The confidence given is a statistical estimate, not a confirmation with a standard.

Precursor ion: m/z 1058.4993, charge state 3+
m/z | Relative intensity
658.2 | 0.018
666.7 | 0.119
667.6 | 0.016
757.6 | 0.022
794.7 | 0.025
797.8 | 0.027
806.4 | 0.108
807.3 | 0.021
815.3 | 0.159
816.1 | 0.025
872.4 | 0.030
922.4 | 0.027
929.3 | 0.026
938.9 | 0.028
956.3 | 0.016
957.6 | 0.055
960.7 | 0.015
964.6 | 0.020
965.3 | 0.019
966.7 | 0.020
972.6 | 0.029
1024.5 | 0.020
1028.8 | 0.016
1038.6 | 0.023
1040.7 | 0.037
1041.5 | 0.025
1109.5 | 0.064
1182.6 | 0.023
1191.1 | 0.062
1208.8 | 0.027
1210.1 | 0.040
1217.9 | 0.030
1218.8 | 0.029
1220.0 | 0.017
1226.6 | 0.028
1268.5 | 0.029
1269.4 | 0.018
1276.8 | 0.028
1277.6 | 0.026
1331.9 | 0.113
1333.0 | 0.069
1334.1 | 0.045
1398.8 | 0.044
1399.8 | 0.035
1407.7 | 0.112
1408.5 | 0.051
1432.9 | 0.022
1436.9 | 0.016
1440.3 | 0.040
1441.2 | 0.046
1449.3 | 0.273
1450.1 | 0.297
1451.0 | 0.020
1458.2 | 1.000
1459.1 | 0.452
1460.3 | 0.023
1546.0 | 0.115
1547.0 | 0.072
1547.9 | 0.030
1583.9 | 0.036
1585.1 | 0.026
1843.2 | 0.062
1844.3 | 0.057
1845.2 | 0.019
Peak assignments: {"y8": 794.7, "y9": 957.6, "y14": 1546.0, "y17": 1843.2, "b11": 1217.9, "b12": 1331.9, "b12++": 666.7, "b15++": 815.3, "b16++": 872.4, "b17++": 929.3, "b18++": 964.6, "b20++": 1109.5, "b21++": 1191.1, "b22++": 1226.6, "b23++": 1276.8, "b9-NH3": 972.6, "b15-H2O++": 806.4, "b11 13C": 1218.8, "b12 13C": 1333.0, "y14 13C": 1547.0, "y17 13C": 1844.3}
Proposed peptide: GPIENLLDHLDNPTVNNAW[Dioxidation]AYATNFTPGS, 40%

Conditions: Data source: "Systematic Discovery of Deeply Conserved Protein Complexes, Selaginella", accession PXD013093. The origin of the sample is Selaginella moellendorffii. The sample: run type: fraction series; material: green tissue; extract: native protein extract, size exclusion chromatography; fraction: SEC fraction 04. Digestion enzyme: trypsin. Spectrometer: Orbitrap Fusion Lumos. MS2 resolution: low (0.5 m/z tolerance).